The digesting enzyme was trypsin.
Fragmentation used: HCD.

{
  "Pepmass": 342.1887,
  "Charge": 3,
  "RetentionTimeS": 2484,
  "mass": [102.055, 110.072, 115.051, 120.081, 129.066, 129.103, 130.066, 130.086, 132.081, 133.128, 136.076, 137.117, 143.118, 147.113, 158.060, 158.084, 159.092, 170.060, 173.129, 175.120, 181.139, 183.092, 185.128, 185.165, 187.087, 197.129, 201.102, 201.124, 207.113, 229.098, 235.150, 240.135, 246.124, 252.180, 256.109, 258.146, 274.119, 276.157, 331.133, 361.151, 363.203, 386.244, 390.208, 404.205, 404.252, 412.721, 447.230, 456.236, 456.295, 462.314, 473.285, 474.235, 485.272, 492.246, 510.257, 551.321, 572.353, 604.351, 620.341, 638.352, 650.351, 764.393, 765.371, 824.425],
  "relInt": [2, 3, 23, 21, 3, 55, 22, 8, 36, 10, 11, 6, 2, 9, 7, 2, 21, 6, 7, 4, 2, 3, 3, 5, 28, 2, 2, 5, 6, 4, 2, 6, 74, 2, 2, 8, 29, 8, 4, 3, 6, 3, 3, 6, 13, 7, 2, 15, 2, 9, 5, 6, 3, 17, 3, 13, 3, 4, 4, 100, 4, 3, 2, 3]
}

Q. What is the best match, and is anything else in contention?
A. ISWSFKEK (99%)

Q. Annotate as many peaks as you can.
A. y1 = 147.11; y2 = 276.16; y3 = 404.25; y4 = 551.32; y5 = 638.35; y6 = 824.43; y6++ = 412.72; y7++ = 456.24; b2 = 201.12; b4 = 474.24; y1-H2O = 129.10; y1-NH3 = 130.09; y2-H2O = 258.15; y3-H2O = 386.24; y5-H2O = 620.34; y6-NH3++ = 404.21; y7-H2O++ = 447.23; a2 = 173.13; int(SW-CO) = 246.12; int(SW-H2O) = 256.11; int(SW) = 274.12; int(SWS) = 361.15; int(SFK) = 363.20; int(SFKE) = 492.25; imm. E = 102.06; imm. F = 120.08; imm. W = 159.09